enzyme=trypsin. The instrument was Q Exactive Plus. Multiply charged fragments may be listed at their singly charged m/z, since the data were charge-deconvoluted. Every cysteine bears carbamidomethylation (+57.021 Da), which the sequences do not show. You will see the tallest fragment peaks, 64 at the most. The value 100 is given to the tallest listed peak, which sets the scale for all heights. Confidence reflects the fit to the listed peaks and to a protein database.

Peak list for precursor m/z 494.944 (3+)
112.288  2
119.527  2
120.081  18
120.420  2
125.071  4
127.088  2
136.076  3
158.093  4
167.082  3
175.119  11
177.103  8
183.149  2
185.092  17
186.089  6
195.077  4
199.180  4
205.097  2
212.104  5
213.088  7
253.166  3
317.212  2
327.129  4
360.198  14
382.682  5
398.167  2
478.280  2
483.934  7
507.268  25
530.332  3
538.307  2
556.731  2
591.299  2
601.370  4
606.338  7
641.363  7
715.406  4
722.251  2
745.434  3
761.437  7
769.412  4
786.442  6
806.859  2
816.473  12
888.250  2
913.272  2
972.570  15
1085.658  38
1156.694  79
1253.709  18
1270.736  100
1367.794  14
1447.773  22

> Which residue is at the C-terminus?
It is arginine (R).

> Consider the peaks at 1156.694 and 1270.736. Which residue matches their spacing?
The spacing of 114.042 matches asparagine (N), whose residue mass is 114.043.

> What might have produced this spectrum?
{"DPNAIRPIVFGQR": 0.99}

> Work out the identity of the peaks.
- 175.12: y(1)
- 360.20: y(3)
- 507.27: y(4)
- 606.34: y(5)
- 816.47: y(7)
- 972.57: y(8)
- 1085.66: y(9)
- 1156.69: y(10)
- 1270.74: y(11)
- 1367.79: y(12)
- 213.09: b(2)
- 327.13: b(3)
- 398.17: b(4)
- 158.09: y(1)-NH3
- 478.28: y(8)-NH3 2+
- 1253.71: y(11)-NH3
- 195.08: b(2)-H2O
- 185.09: a(2)
- 177.10: internal-FG-CO
- 186.09: internal-NA
- 205.10: internal-FG
- 212.10: internal-PN
- 120.08: F immonium

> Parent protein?
Amidophosphoribosyltransferase (purF, Q51342), residues 183 to 195.

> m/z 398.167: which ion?
The signal at m/z 398.167 corresponds to b(4), namely the first 4 residues (DPNA), charge 1+.